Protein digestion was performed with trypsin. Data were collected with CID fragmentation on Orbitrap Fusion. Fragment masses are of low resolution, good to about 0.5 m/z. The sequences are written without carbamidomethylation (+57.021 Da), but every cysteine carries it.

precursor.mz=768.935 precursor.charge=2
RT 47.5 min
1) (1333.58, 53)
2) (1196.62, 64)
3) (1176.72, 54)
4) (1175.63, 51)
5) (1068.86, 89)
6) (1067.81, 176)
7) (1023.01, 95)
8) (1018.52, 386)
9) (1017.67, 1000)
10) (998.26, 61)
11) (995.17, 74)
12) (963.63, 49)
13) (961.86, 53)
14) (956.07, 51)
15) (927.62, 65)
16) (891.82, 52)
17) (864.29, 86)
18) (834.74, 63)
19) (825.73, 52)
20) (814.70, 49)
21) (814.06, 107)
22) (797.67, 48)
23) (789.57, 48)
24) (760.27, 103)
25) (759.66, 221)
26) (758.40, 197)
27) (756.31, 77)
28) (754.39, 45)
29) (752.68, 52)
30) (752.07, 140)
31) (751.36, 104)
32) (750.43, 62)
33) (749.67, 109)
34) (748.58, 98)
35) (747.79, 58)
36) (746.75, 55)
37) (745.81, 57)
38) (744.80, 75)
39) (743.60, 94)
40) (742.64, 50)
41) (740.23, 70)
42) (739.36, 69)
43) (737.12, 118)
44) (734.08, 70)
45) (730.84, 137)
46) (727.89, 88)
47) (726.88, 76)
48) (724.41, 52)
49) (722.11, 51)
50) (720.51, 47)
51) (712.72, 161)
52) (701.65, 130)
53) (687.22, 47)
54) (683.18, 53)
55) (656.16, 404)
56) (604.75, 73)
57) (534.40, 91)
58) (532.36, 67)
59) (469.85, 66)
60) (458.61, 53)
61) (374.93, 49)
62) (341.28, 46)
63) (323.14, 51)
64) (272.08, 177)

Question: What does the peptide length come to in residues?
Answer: 14 residues long.

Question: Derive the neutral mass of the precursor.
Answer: The m/z less the proton mass (1.00728), all multiplied by 2, is 1535.855 Da.

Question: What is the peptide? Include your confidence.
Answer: IINEPYKFGISAGK (prob. 99%)

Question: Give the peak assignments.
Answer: b3-H2O (323.14), b3 (341.28), y6 (532.36), y10(2+) (534.40), y12(2+) (656.16), y13(2+) (712.72), parent-H2O(2+) (760.27), y8-H2O (789.57), y10 (1067.81), y10 iso1 (1068.86), b10 (1175.63), y11 (1196.62), b12 (1333.58)

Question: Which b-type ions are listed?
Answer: b3, b10 and b12.